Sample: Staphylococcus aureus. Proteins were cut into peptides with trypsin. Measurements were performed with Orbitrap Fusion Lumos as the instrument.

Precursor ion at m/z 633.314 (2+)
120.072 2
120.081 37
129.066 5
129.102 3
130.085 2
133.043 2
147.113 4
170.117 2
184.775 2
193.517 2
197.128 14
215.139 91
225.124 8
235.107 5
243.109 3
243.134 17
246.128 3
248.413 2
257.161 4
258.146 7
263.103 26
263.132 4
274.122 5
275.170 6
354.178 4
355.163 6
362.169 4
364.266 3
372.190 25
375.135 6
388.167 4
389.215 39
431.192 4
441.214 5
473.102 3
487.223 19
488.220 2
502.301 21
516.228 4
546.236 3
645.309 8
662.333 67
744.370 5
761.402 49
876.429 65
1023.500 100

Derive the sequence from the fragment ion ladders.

At charge 2+, a precursor m/z of 633.314 gives a neutral mass of 1264.613 Da.

Starting from water plus a proton (19.018), the y series reads from the C-terminus:
y1 147.113: +128.095 = K
y2 275.170: +128.057 = Q
y3 389.215: +114.045 = N
y4 502.301: +113.086 = L/I
y5 662.333: +160.032 = C(+57.02)
y6 761.402: +99.069 = V
y7 876.429: +115.027 = D
y8 1023.500: +147.071 = F
Going from the last y ion to the whole peptide (MH+): 242.12 = a gap that could be E + L/I, or K + N, or N + Q

Combined: [gap 242.12]FDVC(cam)LNQK. These steps give only the mass of each gap. Leu and Ile weigh the same, so both are written L.

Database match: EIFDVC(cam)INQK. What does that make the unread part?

The gap of 242.12 is EI, calculated 242.127.
Calculated mass 1264.612 Da; observed 1264.613 Da.

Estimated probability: 99%
Peak assignments:
120.081  imm(F)
129.102  y1-18
130.085  y1-17
133.043  imm(C(cam))
147.113  y1
215.139  a2
225.124  b2-18
235.107  int(FD-28)
243.109  int(NQ)
243.134  b2
246.128  int(C(cam)I-28)
257.161  y2-18
258.146  y2-17
263.103  int(FD)
274.122  int(C(cam)I)
275.170  y2
372.190  b3-18
375.135  int(DVC(cam))
388.167  int(C(cam)IN)
389.215  y3
487.223  b4-18
488.220  int(DVC(cam)I)
502.301  y4
516.228  int(C(cam)INQ)
645.309  y5-17
662.333  y5
744.370  y6-17
761.402  y6
876.429  y7
1023.500  y8